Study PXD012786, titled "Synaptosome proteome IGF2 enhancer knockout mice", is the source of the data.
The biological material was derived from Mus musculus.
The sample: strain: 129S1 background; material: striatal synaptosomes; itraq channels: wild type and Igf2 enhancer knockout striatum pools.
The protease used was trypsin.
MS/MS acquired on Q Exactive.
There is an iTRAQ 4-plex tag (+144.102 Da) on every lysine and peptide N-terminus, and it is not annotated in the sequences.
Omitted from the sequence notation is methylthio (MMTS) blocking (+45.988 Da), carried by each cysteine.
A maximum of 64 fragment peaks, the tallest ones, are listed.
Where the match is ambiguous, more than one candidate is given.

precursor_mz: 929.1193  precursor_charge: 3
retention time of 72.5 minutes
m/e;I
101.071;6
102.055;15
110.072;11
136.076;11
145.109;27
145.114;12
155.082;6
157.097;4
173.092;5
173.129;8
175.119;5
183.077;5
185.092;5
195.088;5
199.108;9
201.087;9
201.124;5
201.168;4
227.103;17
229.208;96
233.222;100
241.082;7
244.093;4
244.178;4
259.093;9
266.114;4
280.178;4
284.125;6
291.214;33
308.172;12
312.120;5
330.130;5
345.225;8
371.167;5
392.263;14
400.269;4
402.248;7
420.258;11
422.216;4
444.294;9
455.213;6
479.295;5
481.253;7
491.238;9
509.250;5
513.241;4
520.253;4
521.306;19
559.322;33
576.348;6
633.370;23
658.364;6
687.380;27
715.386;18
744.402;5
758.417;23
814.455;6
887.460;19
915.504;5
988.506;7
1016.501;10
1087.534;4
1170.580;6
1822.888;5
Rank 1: YNSPELDEEGYSIRPEEPGSTK
Est. probability: 0.85
Other contenders: none of these, probability 0.15
Chemical formula: C115[13C]6H185N29[15N]2O44; Error: +1.0 ppm; Bond coverage: 9 of 21; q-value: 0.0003; Source protein: SH3-containing GRB2-like protein 3-interacting protein 1 (Sgip1, Q8VD37); Protein positions: 76-97; Protein's organism: Mus musculus
Assigned peaks: 102.055: immonium E; 136.076: immonium Y; 145.109: tag ion; 280.178: a1; 291.214: y1; 308.172: b1; 392.263: y2; 422.216: b2; 479.295: y3; 481.253: a3; 491.238: b3-H2O; 509.250: b3; 633.370: y5; 744.402: y6-H2O; 988.506: y8; 1822.888: y15